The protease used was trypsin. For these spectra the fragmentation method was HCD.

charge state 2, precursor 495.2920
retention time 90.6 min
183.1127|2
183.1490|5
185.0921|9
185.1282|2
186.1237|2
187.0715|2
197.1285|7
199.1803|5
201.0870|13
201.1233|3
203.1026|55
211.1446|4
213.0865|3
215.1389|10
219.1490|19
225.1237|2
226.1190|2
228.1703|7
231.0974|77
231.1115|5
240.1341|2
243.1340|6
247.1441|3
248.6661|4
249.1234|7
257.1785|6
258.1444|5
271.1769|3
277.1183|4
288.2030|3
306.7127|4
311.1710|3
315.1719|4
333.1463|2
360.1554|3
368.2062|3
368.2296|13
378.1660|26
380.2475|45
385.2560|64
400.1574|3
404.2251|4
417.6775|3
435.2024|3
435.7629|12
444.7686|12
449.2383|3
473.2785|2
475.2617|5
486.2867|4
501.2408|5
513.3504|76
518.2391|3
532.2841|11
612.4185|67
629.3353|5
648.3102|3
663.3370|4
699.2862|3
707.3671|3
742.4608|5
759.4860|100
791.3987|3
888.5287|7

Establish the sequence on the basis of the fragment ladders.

The precursor ion (m/z 495.2920, charge 2+) has a neutral mass of 988.569 Da.

Beginning at water plus a proton (19.018), read the y ions from the C-terminus:
y2 288.2030: +269.1852 = a mass that would fit L/I + R
y3 385.2560: +97.0530 = P
y4 513.3504: +128.0944 = K
y5 612.4185: +99.0681 = V
y6 759.4860: +147.0675 = F
y7 888.5287: +129.0427 = E
Last y ion to whole peptide (MH+): 101.05 = T

Stepping through the b ions from the N-terminus, beginning from a proton (1.007):
b2 231.0974: +230.0901 = a mass that would fit E + T, or M + V
b3 378.1660: +147.0686 = F

Putting the steps together: TEFVKP[gap 269.1852]. This is not a full sequence.

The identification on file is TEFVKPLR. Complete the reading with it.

LR accounts for the 269.1852 gap (calc. 269.185).
Peptide mass: 988.571 Da (calculated).

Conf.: confident, 99%
Matched peaks: 288.20 is y2, 385.26 is y3, 513.35 is y4, 257.18 is y4^2, 612.42 is y5, 306.71 is y5^2, 759.49 is y6, 380.25 is y6^2, 888.53 is y7, 444.77 is y7^2, 231.10 is b2, 378.17 is b3, 271.18 is y2-NH3, 368.23 is y3-NH3, 248.67 is y4-NH3^2, 742.46 is y6-NH3, 435.76 is y7-H2O^2, 213.09 is b2-H2O, 360.16 is b3-H2O, 203.10 is a2, 486.29 is p-H2O^2, 183.15 is PL-CO internal, 211.14 is PL internal, 219.15 is FV-CO internal, 228.17 is VK internal, 247.14 is FV internal, 249.12 is EF-CO internal, 277.12 is EF internal